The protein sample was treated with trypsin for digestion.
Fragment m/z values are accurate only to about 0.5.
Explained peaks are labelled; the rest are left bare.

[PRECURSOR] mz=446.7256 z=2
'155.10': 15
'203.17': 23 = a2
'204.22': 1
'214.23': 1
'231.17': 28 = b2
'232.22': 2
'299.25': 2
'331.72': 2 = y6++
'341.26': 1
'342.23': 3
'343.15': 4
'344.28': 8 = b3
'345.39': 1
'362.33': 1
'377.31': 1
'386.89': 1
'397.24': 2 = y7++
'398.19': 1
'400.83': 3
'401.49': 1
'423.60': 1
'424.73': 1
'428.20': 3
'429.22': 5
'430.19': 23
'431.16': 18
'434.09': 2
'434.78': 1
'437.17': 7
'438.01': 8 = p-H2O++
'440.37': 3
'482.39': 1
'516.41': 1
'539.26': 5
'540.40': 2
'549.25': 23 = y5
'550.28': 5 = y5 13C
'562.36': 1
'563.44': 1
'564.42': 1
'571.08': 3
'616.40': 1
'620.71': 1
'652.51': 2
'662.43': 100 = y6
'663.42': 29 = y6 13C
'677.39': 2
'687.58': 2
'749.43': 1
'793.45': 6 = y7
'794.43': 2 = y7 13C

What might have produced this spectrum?
VMIGDTEK - fairly high

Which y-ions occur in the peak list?
y5, y6 and y7.

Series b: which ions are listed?
b2 and b3.